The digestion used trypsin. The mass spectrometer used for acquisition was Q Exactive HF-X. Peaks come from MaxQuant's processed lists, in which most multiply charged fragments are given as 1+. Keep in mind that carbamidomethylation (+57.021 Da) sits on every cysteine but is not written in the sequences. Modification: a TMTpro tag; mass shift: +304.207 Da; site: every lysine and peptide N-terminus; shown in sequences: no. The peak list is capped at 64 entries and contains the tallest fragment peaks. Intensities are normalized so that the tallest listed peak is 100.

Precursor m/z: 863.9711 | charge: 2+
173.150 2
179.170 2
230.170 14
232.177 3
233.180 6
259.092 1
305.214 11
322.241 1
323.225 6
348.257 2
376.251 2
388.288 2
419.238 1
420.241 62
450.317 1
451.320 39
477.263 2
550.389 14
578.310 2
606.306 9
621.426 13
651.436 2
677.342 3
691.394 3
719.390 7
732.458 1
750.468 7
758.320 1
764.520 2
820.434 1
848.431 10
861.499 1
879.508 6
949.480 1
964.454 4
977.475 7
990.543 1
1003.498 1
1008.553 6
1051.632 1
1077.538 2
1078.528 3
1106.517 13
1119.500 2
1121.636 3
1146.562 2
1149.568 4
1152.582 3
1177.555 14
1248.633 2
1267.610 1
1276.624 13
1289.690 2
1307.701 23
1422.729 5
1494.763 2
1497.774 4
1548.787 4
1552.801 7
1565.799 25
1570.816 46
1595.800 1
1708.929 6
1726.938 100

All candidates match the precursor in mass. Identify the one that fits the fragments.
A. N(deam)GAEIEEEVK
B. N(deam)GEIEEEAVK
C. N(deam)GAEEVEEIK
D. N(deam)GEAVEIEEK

Answer: B
The matched b and y ions number 8 for A, 17 for B, 6 for C and 8 for D.

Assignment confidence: 0.99
Fragment assignments: y1 = 451.320; y2 = 550.389; y3 = 621.426; y4 = 750.468; y5 = 879.508; y6 = 1008.553; y7 = 1121.636; y9 = 1307.701; b1 = 420.241; b2 = 477.263; b3 = 606.306; b4 = 719.390; b5 = 848.431; b6 = 977.475; b7 = 1106.517; b8 = 1177.555; b9 = 1276.624; y4-H2O = 732.458; y5-H2O = 861.499; y6-H2O = 990.543; y9-H2O = 1289.690; a3 = 578.310; a4 = 691.394; a5 = 820.434; a6 = 949.480; a7 = 1078.528; a9 = 1248.633; prec = 1726.938; int(EE) = 259.092; whole tag = 305.214